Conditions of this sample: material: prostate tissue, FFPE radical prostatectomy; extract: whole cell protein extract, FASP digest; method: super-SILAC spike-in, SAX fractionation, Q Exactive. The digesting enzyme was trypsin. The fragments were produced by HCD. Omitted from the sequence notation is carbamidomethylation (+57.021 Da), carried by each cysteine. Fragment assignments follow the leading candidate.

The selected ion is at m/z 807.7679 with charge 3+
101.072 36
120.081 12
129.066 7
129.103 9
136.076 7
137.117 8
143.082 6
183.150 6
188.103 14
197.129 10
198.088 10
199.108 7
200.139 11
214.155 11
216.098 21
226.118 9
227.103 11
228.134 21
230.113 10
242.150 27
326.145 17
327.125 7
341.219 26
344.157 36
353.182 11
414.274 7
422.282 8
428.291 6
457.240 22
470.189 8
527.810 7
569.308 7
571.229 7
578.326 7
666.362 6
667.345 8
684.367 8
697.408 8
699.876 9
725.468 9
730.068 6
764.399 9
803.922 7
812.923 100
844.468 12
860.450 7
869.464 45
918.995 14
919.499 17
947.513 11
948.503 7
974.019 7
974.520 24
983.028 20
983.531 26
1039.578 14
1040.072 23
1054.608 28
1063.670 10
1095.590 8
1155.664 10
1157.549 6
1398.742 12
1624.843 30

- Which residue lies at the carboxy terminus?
  Residue: lysine (K).

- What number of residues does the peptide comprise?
  21 residues long.

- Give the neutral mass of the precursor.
  In daltons, 2420.282, from (m/z − 1.00728) × 3.

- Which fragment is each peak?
  569.31: y4
697.41: y5
844.47: y6
1054.61: y8
527.81: y8++
1155.66: y9
578.33: y9++
1398.74: y12
699.88: y12++
764.40: y13++
1624.84: y14
812.92: y14++
869.46: y15++
919.00: y16++
983.03: y17++
1039.58: y18++
216.10: b2
344.16: b3
457.24: b4
684.37: b6
129.10: y1-H2O
803.92: y14-H2O++
860.45: y15-H2O++
974.02: y17-H2O++
974.52: y17-NH3++
198.09: b2-H2O
326.15: b3-H2O
666.36: b6-H2O
667.35: b6-NH3
188.10: a2
199.11: internal-TP
200.14: internal-QV-CO
214.16: internal-QI-CO
227.10: internal-PE
228.13: internal-QV
230.11: internal-TQ
242.15: internal-QI
341.22: internal-IQV
470.19: internal-PEGGE
101.07: immonium Q
120.08: immonium F
919.50: y16++ isotope
983.53: y17++ isotope
1040.07: y18++ isotope

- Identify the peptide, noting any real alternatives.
  1) NTQIQVLPEGGETPIFKQFFK	confident

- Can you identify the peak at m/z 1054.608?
  Identity of m/z 1054.608: y8 - the last 8 residues (PIFKQFFK), charge 1+.